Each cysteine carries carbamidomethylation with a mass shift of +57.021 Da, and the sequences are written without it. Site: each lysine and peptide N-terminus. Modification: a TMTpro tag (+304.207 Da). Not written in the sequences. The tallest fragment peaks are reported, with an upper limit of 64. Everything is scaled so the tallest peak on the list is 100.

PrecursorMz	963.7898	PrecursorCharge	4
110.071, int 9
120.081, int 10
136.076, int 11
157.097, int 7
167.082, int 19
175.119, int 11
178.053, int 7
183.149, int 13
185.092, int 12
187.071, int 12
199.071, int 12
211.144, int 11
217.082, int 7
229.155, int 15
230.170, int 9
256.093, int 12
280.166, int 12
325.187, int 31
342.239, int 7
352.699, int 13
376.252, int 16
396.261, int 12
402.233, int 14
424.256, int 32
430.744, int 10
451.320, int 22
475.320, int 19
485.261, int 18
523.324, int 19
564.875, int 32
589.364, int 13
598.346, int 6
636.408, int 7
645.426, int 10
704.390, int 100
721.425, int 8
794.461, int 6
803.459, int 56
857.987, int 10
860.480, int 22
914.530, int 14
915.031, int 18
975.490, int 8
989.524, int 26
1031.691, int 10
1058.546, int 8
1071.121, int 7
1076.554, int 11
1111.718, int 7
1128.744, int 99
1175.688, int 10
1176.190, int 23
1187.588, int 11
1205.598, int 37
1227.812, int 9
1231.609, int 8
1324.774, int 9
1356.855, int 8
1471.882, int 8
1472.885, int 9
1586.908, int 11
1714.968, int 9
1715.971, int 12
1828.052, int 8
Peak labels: {"y_1 +R": 175.119, "y_6": 1031.691, "y_7 +P": 1128.744, "y_7(2+)": 564.875, "y_8 +V": 1227.812, "y_9 +E": 1356.855, "y_10 +D": 1471.882, "y_11 +D": 1586.908, "y_12 +Q": 1714.968, "y_12(2+)": 857.987, "y_13 +I": 1828.052, "y_13(2+)": 914.530, "y_18(2+)": 1175.688, "b_1 +A": 376.252, "b_2 +V": 475.320, "b_3 +N": 589.364, "b_4 +D": 704.390, "b_5 +V": 803.459, "b_6 +G": 860.480, "b_7 +E": 989.524, "b_8 +S": 1076.554, "b_9 +E": 1205.598, "y_7-NH3": 1111.718, "b_8-H2O": 1058.546, "b_9-H2O": 1187.588, "int VG": 157.097, "int PS-H2O": 167.082, "int LP-CO": 183.149, "int PS": 185.092, "int GE": 187.071, "int ES-H2O": 199.071, "int LP": 211.144, "int ES": 217.082, "int PLN": 325.187, "int PLNV": 424.256, "int PLNVV": 523.324, "int PLNVVI": 636.408, "y_13(2+) M+1": 915.031, "y_18(2+) M+1": 1176.190, "y_10 M+1": 1472.885, "y_12 M+1": 1715.971}
Likeliest peptide: AVNDVGESEPSLPLNVVIQDDEVPPTIKLR
Confidence: 0.99
Chemical formula: C158[13C]14H285N39[15N]4O55; Precursor mass error: +3.2 ppm; Explained intensity: 77%; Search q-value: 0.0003; Protein: Titin (Ttn, A2ASS6); Position in protein: 17160-17189; Taxon: Mus musculus; Order not shown by the fragments: P10-L12, P13-V17, P25-L29

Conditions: Species listed for the study: Acyrthosiphon pisum and Mus musculus. Experimental condition: material: tissue membrane protein fraction (pooled TMT mix of six tissues); tmt channels: kidney, heart, brain, liver, brown adipose tissue, white adipose tissue (2 replicates each), tissue mixture; extract: SDC-ACE enriched de-palmitoylated peptides; method: TMTpro labelling, high pH RP fractionation, Orbitrap Exploris 480, HCD; fraction: high pH fraction 05. Enzyme: trypsin. Tandem mass spectra were obtained by HCD.